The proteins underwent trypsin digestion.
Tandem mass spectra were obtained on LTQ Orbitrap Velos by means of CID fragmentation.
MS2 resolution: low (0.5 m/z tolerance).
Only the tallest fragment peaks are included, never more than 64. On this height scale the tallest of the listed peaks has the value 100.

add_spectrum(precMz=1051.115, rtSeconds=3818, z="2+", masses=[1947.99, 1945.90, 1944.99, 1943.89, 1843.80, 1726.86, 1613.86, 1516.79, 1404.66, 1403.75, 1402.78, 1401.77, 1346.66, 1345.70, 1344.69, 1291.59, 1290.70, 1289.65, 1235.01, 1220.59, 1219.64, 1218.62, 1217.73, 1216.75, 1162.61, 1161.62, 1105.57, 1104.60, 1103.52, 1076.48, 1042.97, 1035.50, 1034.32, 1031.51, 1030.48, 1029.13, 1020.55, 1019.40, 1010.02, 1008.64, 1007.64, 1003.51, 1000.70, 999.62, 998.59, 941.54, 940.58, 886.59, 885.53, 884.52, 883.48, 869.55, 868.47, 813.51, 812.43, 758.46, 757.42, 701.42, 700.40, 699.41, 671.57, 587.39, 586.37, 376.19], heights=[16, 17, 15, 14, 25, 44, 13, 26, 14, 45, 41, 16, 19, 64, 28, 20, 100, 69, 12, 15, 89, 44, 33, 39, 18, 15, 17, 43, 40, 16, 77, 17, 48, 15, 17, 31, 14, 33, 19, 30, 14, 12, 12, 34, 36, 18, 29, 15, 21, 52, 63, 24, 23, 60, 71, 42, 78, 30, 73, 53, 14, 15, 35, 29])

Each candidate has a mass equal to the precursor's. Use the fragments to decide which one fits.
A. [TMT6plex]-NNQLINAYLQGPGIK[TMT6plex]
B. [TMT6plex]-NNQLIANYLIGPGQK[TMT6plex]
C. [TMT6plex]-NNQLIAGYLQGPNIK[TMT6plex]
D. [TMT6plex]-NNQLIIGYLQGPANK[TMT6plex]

Choice C ([TMT6plex]-NNQLIAGYLQGPNIK[TMT6plex]).

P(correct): 0.99
Peaks accounted for:
376.19,y1
586.37,b3 or y3-NH3
699.41,b4
700.40,y4
701.42,y4 13C
757.42,y5
758.46,y5 13C
812.43,b5
868.47,y6-NH3
883.48,b6
885.53,y6
886.59,y6 13C
940.58,b7
941.54,b7 13C
998.59,y7
1103.52,b8
1161.62,y8
1216.75,b9
1217.73,b9 13C
1218.62,y9
1289.65,y10
1344.69,b10
1401.77,b11
1402.78,y11